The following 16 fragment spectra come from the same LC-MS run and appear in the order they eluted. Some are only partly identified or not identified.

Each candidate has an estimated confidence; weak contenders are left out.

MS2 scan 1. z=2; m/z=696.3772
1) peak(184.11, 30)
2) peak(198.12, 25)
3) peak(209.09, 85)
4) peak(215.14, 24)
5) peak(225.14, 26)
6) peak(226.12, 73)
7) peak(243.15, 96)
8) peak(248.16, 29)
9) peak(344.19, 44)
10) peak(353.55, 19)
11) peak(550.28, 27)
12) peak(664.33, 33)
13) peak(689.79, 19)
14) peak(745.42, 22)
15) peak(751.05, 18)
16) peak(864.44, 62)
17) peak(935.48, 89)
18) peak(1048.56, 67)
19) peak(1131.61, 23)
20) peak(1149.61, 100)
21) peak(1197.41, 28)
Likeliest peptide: NKTLASLNSTNTK
Certainty: 0.99
Peak identities: 215.14 [int. TL] | 225.14 [b2-H2O] | 226.12 [b2-NH3] | 243.15 [b2] | 248.16 [y2] | 344.19 [b3] | 550.28 [y5] | 664.33 [y6] | 864.44 [y8] | 935.48 [y9] | 1048.56 [y10] | 1131.61 [y11-H2O] | 1149.61 [y11]

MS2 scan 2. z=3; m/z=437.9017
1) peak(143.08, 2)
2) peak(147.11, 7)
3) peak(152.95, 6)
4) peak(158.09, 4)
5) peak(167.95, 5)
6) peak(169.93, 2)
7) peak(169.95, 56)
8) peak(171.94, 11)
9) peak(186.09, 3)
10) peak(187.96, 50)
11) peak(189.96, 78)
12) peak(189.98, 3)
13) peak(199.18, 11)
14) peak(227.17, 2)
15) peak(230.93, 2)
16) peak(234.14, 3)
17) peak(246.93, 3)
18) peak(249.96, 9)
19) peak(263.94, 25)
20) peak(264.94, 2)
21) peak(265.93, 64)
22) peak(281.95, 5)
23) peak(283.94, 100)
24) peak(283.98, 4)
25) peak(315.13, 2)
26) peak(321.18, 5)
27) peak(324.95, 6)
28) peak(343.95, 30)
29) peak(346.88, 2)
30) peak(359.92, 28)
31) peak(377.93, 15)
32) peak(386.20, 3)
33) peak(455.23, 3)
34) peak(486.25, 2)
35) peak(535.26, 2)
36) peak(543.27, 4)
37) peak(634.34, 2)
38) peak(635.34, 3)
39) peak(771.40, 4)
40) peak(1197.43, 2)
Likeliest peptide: LINAEHEAISSK
Certainty: 0.90
Peak identities: 147.11 [y1] | 199.18 [a2] | 227.17 [b2] | 234.14 [y2] | 321.18 [y3] | 386.20 [y7++] | 486.25 [y9++] | 543.27 [y10++] | 634.34 [y6] | 771.40 [y7]

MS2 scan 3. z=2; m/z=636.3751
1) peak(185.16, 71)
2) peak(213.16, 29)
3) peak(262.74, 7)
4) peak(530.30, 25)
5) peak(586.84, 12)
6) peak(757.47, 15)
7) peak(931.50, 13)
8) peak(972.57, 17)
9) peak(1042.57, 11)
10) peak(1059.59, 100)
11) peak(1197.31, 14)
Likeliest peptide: VISSQNNILRK
Certainty: 0.90
Peak identities: 185.16 [a2] | 213.16 [b2] | 530.30 [y9++] | 586.84 [y10++] | 757.47 [y6] | 972.57 [y8] | 1042.57 [y9-NH3] | 1059.59 [y9]

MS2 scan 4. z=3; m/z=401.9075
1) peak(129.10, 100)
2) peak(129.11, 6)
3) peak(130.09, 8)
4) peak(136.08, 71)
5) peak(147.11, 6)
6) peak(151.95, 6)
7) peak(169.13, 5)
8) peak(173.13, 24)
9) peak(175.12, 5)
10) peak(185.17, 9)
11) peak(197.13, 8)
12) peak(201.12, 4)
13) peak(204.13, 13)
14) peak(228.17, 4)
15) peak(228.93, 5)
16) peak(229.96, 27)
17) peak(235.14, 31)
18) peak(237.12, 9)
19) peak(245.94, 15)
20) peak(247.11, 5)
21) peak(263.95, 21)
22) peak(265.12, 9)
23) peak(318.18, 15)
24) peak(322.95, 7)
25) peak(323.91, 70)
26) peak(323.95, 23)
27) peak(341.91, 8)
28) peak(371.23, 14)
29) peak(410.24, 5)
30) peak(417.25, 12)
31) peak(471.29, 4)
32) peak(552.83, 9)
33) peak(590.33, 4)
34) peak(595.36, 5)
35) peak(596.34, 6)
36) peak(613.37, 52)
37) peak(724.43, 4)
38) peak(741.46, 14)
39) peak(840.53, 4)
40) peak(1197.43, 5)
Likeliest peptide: VYTVKPVVNGK
Certainty: 0.99
Peak identities: 129.10 [y1-H2O] | 130.09 [y1-NH3] | 136.08 [immonium Y] | 147.11 [y1] | 169.13 [int. PV-CO] | 173.13 [int. TV-CO] | 197.13 [int. PV] | 201.12 [int. TV] | 204.13 [y2] | 228.17 [int. VK] | 235.14 [a2] | 237.12 [int. YT-CO] | 247.11 [int. YT-H2O] | 265.12 [int. YT] | 318.18 [y3] | 371.23 [y7++] | 410.24 [int. PVVN] | 417.25 [y4] | 471.29 [y9++] | 552.83 [y10++] | 596.34 [y6-NH3] | 613.37 [y6] | 724.43 [y7-NH3] | 741.46 [y7] | 840.53 [y8]

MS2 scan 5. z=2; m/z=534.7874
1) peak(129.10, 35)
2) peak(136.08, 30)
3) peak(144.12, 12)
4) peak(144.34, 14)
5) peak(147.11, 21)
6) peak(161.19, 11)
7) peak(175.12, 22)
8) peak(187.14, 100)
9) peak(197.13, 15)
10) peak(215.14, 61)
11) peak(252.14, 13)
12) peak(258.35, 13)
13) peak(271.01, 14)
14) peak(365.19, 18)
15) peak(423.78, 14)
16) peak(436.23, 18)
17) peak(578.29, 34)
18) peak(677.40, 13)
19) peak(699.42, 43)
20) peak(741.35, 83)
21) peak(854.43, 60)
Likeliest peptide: TLIYSTNTR
Certainty: 0.90
Peak identities: 136.08 [immonium Y] | 175.12 [y1] | 187.14 [a2] | 197.13 [b2-H2O] | 215.14 [b2] | 578.29 [y5] | 741.35 [y6] | 854.43 [y7]

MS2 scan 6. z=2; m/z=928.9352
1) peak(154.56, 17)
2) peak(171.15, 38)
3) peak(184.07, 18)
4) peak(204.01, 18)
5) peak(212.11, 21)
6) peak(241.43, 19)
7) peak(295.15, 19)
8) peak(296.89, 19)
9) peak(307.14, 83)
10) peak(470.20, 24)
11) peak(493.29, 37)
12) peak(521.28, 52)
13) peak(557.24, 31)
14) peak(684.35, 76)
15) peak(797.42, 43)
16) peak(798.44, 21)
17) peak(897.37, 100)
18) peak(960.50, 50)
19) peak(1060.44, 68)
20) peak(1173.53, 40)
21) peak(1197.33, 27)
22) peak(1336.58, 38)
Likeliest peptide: VVANHYIYPNESYC(cam)K
Certainty: 0.99
Peak identities: 171.15 [a2] | 307.14 [y2] | 470.20 [y3] | 493.29 [a5] | 521.28 [b5] | 557.24 [y4] | 684.35 [b6] | 797.42 [b7] | 897.37 [y7] | 960.50 [b8] | 1060.44 [y8] | 1173.53 [y9] | 1336.58 [y10]

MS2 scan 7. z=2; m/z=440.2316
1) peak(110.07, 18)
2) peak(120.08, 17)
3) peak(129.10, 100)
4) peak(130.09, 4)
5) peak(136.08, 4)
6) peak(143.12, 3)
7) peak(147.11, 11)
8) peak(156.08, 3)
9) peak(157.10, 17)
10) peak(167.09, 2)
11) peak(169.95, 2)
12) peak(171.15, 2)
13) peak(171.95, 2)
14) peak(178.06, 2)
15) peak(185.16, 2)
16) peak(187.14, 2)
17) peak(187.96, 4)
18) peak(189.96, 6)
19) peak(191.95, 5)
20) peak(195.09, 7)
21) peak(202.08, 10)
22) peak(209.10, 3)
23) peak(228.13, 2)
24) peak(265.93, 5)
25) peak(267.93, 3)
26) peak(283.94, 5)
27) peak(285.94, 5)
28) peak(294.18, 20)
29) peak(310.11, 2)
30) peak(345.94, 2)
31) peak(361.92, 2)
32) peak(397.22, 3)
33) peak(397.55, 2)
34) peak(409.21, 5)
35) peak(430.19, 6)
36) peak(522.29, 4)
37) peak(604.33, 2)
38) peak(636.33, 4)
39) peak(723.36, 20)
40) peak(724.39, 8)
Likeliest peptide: GVSNIDFK
Certainty: 0.95
Peak identities: 120.08 [immonium F] | 129.10 [a2] | 130.09 [y1-NH3] | 147.11 [y1] | 157.10 [b2] | 202.08 [int. SN] | 228.13 [int. NI] | 294.18 [y2] | 409.21 [y3] | 430.19 [int. SNID] | 522.29 [y4] | 636.33 [y5] | 723.36 [y6]

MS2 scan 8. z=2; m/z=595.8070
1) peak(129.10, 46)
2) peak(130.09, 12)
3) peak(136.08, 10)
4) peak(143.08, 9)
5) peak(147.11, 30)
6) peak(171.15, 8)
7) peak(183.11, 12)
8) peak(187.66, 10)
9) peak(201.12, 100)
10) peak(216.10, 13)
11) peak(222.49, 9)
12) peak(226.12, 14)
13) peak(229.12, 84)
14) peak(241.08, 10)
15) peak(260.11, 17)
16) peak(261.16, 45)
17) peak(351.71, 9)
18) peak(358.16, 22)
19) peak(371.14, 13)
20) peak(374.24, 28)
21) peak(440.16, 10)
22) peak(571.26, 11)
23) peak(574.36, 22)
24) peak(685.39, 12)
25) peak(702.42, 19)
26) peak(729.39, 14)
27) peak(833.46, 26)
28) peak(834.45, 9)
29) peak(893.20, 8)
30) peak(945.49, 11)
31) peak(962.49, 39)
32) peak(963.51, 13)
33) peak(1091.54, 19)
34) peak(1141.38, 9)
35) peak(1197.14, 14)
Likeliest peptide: VEEMQSIINK
Certainty: 0.99
Peak identities: 129.10 [y1-H2O] | 130.09 [y1-NH3] | 147.11 [y1] | 201.12 [a2] | 229.12 [b2] | 260.11 [int. MQ] | 261.16 [y2] | 351.71 [y6++] | 358.16 [b3] | 374.24 [y3] | 574.36 [y5] | 685.39 [y6-NH3] | 702.42 [y6] | 833.46 [y7] | 962.49 [y8] | 1091.54 [y9]

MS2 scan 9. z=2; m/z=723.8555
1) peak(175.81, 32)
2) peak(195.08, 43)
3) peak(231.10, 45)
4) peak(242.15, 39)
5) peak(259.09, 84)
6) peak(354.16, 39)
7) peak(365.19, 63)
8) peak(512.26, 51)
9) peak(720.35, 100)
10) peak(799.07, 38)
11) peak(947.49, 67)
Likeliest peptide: EELQNIHAFSMK
Certainty: 0.90
Peak identities: 231.10 [a2] | 242.15 [int. LQ] | 259.09 [b2] | 354.16 [b3-H2O] | 365.19 [y3] | 512.26 [y4] | 720.35 [y6] | 947.49 [y8]

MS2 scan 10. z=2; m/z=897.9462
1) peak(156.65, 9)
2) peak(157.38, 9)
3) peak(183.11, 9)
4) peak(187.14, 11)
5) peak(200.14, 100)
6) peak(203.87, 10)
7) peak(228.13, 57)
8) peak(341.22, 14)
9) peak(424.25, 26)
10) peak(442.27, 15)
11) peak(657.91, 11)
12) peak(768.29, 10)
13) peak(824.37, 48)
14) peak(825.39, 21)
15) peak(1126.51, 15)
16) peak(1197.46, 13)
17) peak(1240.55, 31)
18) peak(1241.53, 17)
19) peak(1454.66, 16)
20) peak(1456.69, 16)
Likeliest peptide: NILTINSNTPNSTYDK
Certainty: 0.90
Peak identities: 200.14 [a2] | 228.13 [b2] | 341.22 [b3] | 424.25 [b4-H2O] | 442.27 [b4] | 824.37 [y7] | 1126.51 [y10] | 1240.55 [y11] | 1454.66 [y13]

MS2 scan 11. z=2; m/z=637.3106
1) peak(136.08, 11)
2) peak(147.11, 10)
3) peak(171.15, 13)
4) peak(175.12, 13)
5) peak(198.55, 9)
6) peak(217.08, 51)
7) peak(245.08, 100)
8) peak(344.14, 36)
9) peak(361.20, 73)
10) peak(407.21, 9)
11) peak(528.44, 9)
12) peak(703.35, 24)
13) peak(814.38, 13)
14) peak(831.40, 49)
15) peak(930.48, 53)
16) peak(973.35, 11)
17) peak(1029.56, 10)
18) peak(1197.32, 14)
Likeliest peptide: DEVVQNIDWR
Certainty: 0.99
Peak identities: 175.12 [y1] | 217.08 [a2] | 245.08 [b2] | 344.14 [b3] | 361.20 [y2] | 407.21 [y6-H2O++] | 703.35 [y5] | 814.38 [y6-NH3] | 831.40 [y6] | 930.48 [y7]

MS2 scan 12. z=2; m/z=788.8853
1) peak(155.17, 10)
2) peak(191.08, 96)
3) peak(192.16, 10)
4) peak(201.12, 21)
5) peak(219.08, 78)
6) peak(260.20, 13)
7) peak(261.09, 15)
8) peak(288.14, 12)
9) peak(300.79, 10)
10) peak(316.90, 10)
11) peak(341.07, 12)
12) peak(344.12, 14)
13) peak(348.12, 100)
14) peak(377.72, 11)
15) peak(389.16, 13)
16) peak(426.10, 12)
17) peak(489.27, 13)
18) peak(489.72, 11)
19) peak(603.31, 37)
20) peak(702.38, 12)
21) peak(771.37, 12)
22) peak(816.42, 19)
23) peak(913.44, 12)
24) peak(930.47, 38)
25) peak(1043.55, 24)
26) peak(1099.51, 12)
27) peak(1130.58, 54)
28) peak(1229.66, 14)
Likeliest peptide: SMEVSLNNVNNDIK
Certainty: 0.99
Peak identities: 191.08 [a2] | 201.12 [int. SL] | 219.08 [b2] | 260.20 [y2] | 261.09 [int. ME] | 344.12 [int. NND] | 348.12 [b3] | 489.27 [y4] | 603.31 [y5] | 702.38 [y6] | 816.42 [y7] | 913.44 [y8-NH3] | 930.47 [y8] | 1043.55 [y9] | 1130.58 [y10] | 1229.66 [y11]

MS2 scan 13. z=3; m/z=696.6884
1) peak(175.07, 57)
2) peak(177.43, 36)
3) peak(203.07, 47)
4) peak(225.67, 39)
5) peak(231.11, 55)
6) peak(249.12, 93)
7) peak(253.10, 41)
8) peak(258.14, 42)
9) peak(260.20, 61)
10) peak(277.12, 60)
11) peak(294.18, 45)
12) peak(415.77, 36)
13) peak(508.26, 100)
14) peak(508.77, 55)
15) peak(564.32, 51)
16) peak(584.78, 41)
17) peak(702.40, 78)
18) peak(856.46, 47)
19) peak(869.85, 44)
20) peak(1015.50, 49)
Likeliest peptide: no reliable match

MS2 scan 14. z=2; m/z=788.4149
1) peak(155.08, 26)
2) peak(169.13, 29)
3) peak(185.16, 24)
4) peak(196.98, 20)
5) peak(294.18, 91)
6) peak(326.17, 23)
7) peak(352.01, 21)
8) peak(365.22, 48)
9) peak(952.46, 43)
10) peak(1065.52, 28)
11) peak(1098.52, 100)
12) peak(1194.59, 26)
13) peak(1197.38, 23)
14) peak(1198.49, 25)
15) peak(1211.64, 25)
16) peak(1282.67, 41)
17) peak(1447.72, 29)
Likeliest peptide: KGPVELTEEDIAFK
Certainty: 0.90
Peak identities: 155.08 [int. GP] | 294.18 [y2] | 326.17 [int. PVE] | 365.22 [y3] | 952.46 [y8] | 1098.52 [b10] | 1194.59 [y10] | 1211.64 [b11] | 1282.67 [b12] | 1447.72 [y13]

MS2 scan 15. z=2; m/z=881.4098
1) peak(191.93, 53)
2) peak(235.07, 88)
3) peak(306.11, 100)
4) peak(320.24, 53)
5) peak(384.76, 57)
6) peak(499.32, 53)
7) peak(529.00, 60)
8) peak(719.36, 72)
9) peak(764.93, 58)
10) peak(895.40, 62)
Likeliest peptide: SM(ox)AASGNLGHTPFVDEL
Certainty: 0.60
Peak identities: 235.07 [b2] | 306.11 [b3] | 719.36 [y6]

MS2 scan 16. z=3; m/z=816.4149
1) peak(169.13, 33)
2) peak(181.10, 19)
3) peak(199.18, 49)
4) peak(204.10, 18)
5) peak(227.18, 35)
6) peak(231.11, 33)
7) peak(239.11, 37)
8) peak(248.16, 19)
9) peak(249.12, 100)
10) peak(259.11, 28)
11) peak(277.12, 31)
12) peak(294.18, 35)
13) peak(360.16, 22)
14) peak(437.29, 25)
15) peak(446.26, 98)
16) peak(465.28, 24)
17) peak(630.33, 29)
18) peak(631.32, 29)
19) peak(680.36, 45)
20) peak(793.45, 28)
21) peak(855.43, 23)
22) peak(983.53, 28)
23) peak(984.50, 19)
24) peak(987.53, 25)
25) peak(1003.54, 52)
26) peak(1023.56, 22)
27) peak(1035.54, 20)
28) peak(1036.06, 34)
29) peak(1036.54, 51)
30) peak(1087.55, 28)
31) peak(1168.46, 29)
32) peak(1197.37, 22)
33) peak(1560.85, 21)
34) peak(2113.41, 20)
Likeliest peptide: no peptide assigned

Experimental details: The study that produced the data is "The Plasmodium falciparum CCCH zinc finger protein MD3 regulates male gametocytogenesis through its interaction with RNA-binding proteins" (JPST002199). Sample details: organism: Plasmodium falciparum. The digesting enzyme was trypsin. Fragmentation | HCD.